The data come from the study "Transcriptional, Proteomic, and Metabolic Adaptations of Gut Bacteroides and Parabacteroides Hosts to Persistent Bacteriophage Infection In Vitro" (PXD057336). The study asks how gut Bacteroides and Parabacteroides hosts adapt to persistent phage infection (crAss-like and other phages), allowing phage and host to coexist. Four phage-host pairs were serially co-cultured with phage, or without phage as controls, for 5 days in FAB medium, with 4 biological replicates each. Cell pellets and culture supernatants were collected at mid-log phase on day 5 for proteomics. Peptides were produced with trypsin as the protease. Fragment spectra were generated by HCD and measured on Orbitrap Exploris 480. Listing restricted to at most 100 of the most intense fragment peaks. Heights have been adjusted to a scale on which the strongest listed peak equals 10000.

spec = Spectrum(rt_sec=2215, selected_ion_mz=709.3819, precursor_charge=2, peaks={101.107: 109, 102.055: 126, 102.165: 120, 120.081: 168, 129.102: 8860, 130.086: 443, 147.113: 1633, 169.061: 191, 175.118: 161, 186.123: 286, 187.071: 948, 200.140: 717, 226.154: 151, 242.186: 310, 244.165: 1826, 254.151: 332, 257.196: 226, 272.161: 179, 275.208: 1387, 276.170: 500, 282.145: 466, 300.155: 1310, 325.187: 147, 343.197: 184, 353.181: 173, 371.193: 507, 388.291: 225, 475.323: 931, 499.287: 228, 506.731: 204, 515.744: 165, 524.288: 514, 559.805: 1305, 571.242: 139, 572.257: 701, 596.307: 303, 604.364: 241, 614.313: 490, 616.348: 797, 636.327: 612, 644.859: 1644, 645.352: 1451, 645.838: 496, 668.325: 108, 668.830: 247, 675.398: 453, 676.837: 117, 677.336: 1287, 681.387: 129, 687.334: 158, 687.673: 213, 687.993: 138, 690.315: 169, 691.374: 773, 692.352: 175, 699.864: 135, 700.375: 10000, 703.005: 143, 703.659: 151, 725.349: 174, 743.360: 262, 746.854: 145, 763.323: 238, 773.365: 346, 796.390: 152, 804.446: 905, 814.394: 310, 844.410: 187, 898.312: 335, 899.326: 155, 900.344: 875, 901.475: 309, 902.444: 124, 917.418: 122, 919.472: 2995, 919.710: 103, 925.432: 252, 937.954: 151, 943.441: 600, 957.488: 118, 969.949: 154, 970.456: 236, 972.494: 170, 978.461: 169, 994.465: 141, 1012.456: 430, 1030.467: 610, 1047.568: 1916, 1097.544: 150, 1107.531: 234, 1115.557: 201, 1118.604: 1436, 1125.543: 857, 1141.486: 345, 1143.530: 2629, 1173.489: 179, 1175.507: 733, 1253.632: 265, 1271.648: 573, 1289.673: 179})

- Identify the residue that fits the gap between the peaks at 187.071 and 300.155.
  The residue mass of leucine or isoleucine (L/I) is 113.084, which matches the gap of 113.084.

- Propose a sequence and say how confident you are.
  EGLAKDEAESLKK
Certainty: 99%

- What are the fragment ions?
  147.113: y1, 275.208: y2, 388.291: y3, 475.323: y4, 604.364: y5, 675.398: y6, 804.446: y7, 919.472: y8, 1047.568: y9, 524.288: y9 2+, 1118.604: y10, 559.805: y10 2+, 616.348: y11 2+, 644.859: y12 2+, 187.071: b2, 300.155: b3, 371.193: b4, 499.287: b5, 614.313: b6, 743.360: b7, 814.394: b8, 943.441: b9, 1030.467: b10, 1271.648: b12, 636.327: b12 2+, 129.102: y1-H2O, 130.086: y1-NH3, 257.196: y2-H2O, 902.444: y8-NH3, 169.061: b2-H2O, 282.145: b3-H2O, 353.181: b4-H2O, 596.307: b6-H2O, 725.349: b7-H2O, 796.390: b8-H2O, 925.432: b9-H2O, 1012.456: b10-H2O, 506.731: b10-H2O 2+, 1125.543: b11-H2O, 1253.632: b12-H2O, 102.055: a1, 272.161: a3, 343.197: a4, 700.375: parent-H2O 2+, 200.140: internal AK, 242.186: internal LK, 101.107: imm. K

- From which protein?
  Large ribosomal subunit protein bL12 (rplL, Q8A468, Bacteroides thetaiotaomicron), residues 100 to 112; number of other genes with the same peptide: 2.

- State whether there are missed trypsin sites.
  The peptide has 2, after K5 and K12.

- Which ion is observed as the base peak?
  You are looking at parent-H2O 2+ at m/z 700.375, which corresponds to the whole peptide after loss of water.

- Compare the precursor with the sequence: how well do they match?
  Calculation gives m/z 709.3803, hence an error of +2.3 ppm.